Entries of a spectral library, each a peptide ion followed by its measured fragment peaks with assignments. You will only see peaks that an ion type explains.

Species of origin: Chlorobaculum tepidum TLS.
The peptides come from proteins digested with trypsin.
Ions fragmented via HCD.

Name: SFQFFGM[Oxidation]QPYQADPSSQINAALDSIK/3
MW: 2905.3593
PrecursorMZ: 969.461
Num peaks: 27
185.092 29 internal PS
207.113 61 a2
216.097 16 internal SQ
233.128 24 internal PY-CO
235.107 30 b2
260.197 14 y2
261.123 17 internal PY
276.134 23 internal FQ
295.143 14 internal FF
333.123 20 internal GM[Oxidation]Q
347.228 20 y3
363.167 53 b3
389.183 49 internal QPY
400.182 24 internal PSSQ
462.255 34 y4
480.190 18 internal FGM[Oxidation]Q
510.235 16 b4
575.247 58 internal PYQAD
575.340 21 y5
646.377 25 y6
717.415 30 y7
831.457 77 y8
944.543 41 y9
1072.600 24 y10
1159.631 22 y11
1246.661 25 y12
1343.715 100 y13
Chance of being right: 0.98

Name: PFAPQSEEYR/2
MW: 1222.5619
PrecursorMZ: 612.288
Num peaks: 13
217.133 51 a2
226.118 8 internal PQ
245.128 48 b2
316.166 19 b3
338.182 10 y2
454.709 18 y7²⁺
467.227 4 y3
683.299 14 y5
811.355 9 y6
891.385 5 y7-NH3
908.410 100 y7
979.446 51 y8
1126.514 21 y9
Chance of being right: 0.99